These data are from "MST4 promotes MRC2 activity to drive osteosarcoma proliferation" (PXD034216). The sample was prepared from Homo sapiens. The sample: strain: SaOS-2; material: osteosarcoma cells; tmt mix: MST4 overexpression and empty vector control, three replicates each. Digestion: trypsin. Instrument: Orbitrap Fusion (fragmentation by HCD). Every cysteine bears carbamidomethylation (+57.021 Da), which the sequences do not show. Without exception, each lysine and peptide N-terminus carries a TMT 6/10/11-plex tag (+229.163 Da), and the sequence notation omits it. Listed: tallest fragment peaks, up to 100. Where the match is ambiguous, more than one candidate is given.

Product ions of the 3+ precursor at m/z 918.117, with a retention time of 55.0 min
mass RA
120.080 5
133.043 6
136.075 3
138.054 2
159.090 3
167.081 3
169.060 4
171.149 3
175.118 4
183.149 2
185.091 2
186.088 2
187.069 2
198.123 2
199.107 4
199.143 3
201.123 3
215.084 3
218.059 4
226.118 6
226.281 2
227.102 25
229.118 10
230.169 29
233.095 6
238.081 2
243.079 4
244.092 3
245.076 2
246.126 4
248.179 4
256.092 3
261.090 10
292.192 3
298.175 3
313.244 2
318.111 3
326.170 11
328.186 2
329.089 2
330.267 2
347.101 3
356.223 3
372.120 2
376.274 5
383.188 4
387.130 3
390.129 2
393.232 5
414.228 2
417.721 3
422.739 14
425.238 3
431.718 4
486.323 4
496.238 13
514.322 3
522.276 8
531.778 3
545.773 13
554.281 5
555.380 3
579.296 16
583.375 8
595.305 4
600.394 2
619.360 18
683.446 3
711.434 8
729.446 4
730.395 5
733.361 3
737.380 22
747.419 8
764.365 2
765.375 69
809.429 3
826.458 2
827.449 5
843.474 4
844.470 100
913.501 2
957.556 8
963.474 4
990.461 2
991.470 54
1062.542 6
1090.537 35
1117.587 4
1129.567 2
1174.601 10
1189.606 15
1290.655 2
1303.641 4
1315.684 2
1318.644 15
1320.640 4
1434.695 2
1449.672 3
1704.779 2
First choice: YEGWPEVVEMEGCIPQKQD
Certainty: confident, 99%
Modified residues: only the fixed ones
Monoisotopic mass: 2751.3290 Da
Cleavages seen: 15 of 18
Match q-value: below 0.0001
Protein: Protein FAM3C (FAM3C, Q92520)
Species: Homo sapiens
Peak labels: y5 844.470, b4 765.375, b6 991.470, b7 1090.537, whole tag 230.169, PE internal 227.102, a4 737.380, y3 619.360, b3 579.296, b8 1189.606, b9 1318.644, y5++ 422.739, PEV internal 326.170, EV internal 229.118, y8 1174.601, EM internal 261.090, b2 522.276, y4 747.419, y6 957.556, PQK internal 583.375, PQKQ internal 711.434, a7 1062.542, PQ internal 226.118, immonium C(cam) 133.043, EM-CO internal 233.095, y4-NH3 730.395, y5-NH3 827.449, PEVVE internal 554.281, b1 393.232, PE-CO internal 199.107, GC internal 218.059, a6 963.474, EM-H2O internal 243.079, y7 1117.587, EG-H2O internal 169.060, y9 1303.641, QK internal 486.323, immonium Y 136.075, EGC internal 347.101, MEG internal 318.111, immonium W 159.090, VV internal 199.143, PEVV internal 425.238, EV-CO internal 201.123, VV-CO internal 171.149, y2-H2O 244.092, EVV internal 328.186, y5-H2O 826.458, y5-NH3++ 414.228, y2-NH3 245.076, EG internal 187.069, PQ-CO internal 198.123, y10 1434.695, EGC-H2O internal 329.089, a9 1290.655